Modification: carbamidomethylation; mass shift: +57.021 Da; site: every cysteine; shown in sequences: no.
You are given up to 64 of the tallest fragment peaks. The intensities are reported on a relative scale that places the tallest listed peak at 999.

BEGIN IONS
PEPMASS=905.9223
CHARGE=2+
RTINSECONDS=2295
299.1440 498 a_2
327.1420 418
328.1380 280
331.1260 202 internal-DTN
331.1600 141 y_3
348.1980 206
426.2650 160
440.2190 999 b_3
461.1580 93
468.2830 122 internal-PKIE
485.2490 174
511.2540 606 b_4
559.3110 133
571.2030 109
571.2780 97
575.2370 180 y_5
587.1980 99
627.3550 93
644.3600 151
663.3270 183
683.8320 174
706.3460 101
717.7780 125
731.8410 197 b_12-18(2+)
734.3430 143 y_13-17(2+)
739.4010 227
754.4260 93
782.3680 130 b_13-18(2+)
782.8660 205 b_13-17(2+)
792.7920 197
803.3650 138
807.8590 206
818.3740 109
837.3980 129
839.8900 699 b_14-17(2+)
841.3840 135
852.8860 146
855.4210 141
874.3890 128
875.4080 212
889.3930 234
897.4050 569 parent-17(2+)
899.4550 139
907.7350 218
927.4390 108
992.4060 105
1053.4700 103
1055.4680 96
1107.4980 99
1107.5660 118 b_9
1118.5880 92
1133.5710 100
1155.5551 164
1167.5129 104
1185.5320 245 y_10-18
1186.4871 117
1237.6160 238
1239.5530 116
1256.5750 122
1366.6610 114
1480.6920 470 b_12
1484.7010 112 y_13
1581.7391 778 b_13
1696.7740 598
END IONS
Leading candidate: YYLAPKIEEEEDTNP, firm, 98%
Chemical formula: C81H119N17O30; Monoisotopic mass: 1809.8309 Da; Precursor mass error: -0.5 ppm; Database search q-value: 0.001; Protein match: Proliferating cellular nuclear antigen 1 (PCNA, Q9M7Q7); Location: 249-263; Species: Arabidopsis thaliana; Neutral mass: 1809.830 Da; Order not shown by the fragments: P5-E9, E11-D12, N14-P15

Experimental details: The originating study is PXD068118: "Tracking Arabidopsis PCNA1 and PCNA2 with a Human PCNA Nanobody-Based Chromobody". The sample derives from Arabidopsis thaliana. Sample details: material: flower buds; genotype: pPCNA1-PCNA1-TagRFP expressing; treatment: pull-down with RFP-Trap; extract: formaldehyde cross-linked RFP-Trap immunoprecipitate. Cleavage enzyme: trypsin. MS used: timsTOF Pro 2.